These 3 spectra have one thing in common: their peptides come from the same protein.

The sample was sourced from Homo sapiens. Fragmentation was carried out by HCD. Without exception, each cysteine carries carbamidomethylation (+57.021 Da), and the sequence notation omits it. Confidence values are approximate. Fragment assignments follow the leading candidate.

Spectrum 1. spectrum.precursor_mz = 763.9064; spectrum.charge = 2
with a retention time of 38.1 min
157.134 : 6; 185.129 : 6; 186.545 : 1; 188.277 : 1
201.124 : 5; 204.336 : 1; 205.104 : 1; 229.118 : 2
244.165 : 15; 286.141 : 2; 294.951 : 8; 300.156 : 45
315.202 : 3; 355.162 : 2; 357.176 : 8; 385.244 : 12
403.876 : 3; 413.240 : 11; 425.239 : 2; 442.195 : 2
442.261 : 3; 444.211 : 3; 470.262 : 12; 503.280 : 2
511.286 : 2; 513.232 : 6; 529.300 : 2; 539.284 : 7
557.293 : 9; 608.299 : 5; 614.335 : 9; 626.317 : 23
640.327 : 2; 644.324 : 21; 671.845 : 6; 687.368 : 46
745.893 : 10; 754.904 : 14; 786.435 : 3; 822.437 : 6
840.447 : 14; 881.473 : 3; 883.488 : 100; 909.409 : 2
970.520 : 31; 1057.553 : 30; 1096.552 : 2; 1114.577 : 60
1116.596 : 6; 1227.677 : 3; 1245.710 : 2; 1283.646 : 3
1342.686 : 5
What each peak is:
y2	244.165
y3	315.202
y5	503.280
y7	687.368
y8	786.435
y9	883.488
y10	970.520
y11	1057.553
y12	1114.577
y13^2	614.335
y14	1342.686
y14^2	671.845
b2	185.129
b3	300.156
b4	413.240
b5	470.262
b6	557.293
b7	644.324
b9	840.447
b14	1283.646
y12-H2O	1096.552
b6-H2O	539.284
b7-H2O	626.317
b9-H2O	822.437
a2	157.134
a4	385.244
a6	529.300
parent-H2O^2	754.904
internal LD-CO	201.124
internal LD	229.118
internal DLG	286.141
internal STAP	357.176
internal PSSTA	444.211
Leading candidate: ALDLGSSPVPSSTAPK
Est. probability: 99%
Not ruled out: nothing close

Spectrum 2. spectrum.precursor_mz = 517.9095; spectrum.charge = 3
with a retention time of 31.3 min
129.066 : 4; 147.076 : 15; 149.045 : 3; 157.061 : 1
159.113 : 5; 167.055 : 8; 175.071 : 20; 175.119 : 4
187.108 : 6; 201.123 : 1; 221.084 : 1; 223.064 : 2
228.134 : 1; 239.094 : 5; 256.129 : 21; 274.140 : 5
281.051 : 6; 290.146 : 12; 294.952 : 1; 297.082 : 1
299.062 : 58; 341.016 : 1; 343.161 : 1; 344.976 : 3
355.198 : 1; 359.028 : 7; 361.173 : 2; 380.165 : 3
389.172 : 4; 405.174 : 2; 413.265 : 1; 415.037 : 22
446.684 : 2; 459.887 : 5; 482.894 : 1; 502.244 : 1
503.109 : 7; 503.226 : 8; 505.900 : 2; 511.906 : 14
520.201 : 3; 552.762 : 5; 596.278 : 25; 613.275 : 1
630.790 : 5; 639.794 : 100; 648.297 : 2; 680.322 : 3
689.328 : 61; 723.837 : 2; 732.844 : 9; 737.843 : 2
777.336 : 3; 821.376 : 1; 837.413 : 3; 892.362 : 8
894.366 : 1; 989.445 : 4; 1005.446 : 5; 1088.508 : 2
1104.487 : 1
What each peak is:
y1	175.119
y2	290.146
y3	405.174
y4	520.201
y5	648.297
y6	777.336
y6^2	389.172
y7	892.362
y7^2	446.684
y8	1005.446
y8^2	503.226
y9^2	552.762
y10^2	596.278
y11^2	639.794
y12^2	689.328
y12^3	459.887
y13^2	732.844
b2	175.071
b3	274.140
b4	361.173
y6-H2O^2	380.165
y11-H2O^2	630.790
y12-H2O^2	680.322
y13-H2O^2	723.837
b2-H2O	157.061
b3-H2O	256.129
b4-H2O	343.161
a2	147.076
parent-H2O^3	511.906
internal SV-CO	159.113
internal SV	187.108
Leading candidate: SSVSSVLDEKDDDR
Est. probability: 99%
Not ruled out: nothing close

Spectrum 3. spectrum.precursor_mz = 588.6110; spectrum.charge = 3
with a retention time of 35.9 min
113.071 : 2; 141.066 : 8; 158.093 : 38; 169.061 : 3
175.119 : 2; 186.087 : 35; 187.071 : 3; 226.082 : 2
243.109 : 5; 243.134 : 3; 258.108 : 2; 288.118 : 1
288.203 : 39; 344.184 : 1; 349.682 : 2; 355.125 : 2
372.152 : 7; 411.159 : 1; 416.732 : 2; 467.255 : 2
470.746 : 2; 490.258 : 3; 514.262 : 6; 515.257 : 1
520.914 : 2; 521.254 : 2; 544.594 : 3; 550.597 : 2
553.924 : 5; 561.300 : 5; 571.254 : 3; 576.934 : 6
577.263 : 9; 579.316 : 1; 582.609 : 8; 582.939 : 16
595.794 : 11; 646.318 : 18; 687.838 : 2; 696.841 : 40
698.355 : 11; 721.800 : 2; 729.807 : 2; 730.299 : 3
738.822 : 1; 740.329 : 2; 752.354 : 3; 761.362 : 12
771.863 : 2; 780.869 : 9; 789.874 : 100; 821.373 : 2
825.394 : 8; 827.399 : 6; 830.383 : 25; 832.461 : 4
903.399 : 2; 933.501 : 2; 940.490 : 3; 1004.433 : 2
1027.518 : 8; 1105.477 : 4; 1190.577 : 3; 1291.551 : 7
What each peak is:
y1	175.119
y2	288.203
y4	490.258
y5	561.300
y6	698.355
y6^2	349.682
y7	827.399
y8	940.490
y8^2	470.746
y9	1027.518
y9^2	514.262
y10	1190.577
y10^2	595.794
y11^2	646.318
y12^2	696.841
y13^2	761.362
y14^2	789.874
y15^2	825.394
y15^3	550.597
b2	186.087
b3	243.109
b4	372.152
b14^2	738.822
y12-H2O^2	687.838
y13-H2O^2	752.354
y14-H2O^2	780.869
b2-NH3	169.061
b3-NH3	226.082
b4-NH3	355.125
b14-H2O^2	729.807
b14-NH3^2	730.299
a2	158.093
parent-H2O^3	582.609
parent-NH3^3	582.939
internal GE	187.071
internal LE	243.134
internal AGE	258.108
internal GET	288.118
internal HASD	411.159
Leading candidate: NAGETTYSLEHASDLR
Est. probability: 99%
Not ruled out: nothing close

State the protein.
Rabenosyn-5 (RBSN, Q9H1K0).

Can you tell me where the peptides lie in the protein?
SSVSSVLDEKDDDR (235-248), NAGETTYSLEHASDLR (304-319), ALDLGSSPVPSSTAPK (572-587).

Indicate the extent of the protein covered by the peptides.
46 of the 784 residues, or 6%.